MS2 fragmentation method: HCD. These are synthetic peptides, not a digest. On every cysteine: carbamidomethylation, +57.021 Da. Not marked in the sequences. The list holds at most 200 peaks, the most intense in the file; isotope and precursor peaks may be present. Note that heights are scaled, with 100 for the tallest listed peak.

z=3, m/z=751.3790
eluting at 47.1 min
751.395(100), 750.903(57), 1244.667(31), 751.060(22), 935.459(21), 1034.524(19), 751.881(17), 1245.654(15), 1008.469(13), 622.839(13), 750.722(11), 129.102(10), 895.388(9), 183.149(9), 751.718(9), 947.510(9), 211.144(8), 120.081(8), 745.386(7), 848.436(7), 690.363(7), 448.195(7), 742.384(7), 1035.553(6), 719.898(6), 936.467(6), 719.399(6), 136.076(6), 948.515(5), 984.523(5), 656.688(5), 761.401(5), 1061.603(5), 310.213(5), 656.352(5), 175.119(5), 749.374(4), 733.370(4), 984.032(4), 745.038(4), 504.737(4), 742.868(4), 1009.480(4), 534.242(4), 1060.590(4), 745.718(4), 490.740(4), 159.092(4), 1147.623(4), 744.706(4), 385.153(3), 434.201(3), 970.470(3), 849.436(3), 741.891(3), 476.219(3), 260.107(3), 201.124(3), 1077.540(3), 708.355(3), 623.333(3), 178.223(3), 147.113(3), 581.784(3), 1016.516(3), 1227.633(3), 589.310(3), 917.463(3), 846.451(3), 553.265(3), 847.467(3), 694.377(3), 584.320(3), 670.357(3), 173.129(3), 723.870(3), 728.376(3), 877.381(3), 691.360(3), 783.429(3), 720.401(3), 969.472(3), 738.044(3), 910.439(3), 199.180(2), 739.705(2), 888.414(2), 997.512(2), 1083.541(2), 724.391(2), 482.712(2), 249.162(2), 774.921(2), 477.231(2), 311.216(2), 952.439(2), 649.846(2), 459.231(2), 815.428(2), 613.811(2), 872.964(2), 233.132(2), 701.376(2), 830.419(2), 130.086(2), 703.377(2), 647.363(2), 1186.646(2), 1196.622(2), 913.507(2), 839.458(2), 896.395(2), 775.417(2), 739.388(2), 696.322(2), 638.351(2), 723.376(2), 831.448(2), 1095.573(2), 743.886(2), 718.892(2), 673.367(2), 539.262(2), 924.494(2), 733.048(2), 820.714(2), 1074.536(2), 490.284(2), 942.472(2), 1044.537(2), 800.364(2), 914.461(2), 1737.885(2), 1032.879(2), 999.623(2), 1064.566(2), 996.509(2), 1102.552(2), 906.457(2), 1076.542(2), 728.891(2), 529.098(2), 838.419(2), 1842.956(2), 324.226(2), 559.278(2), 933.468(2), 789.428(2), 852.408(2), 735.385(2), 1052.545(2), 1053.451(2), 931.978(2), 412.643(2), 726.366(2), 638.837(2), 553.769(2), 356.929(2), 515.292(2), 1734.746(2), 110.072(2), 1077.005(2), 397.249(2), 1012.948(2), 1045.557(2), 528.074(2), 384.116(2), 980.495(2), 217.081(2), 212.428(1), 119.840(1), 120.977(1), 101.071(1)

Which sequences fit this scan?
MQKSPCYIPIVSSATLWDR
P(correct): 99%
Lower-ranked matches: none close

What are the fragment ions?
175.12 y1 +R, 476.22 y3 +WD, 589.31 y4 +L, 690.36 y5 +T, 761.40 y6 +A, 848.44 y7 +S, 935.46 y8 +S, 1034.52 y9 +V, 1147.62 y10 +I, 1244.67 y11 +P, 622.84 y11^2, 260.11 b2 +MQ, 895.39 b7, 448.20 b7^2, 1008.47 b8 +I, 504.74 b8^2, 553.27 b9^2 +P, 830.42 y7-18, 917.46 y8-18, 459.23 y8-18^2, 1016.52 y9-18, 1227.63 y11-17, 1052.55 y18-17^2, 877.38 b7-18, 745.39 precursor-18^3, 183.15 int. IP-28, 211.14 int. IP, 310.21 int. PIV, 397.25 int. PIVS, 534.24 int. PCYI, 101.07 Imm-Q, 136.08 Imm-Y, 159.09 Imm-W, 311.22 int. PIV M+1, 553.77 b9^2 M+1, 745.72 precursor-18^3 M+1, 849.44 y7 M+1, 896.40 b7 M+1, 936.47 y8 M+1, 1009.48 b8 M+1

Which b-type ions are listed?
b2, b7, b8 and b9.

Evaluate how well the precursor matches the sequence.
The mass error is +1.0 ppm, as the calculated m/z is 751.3783.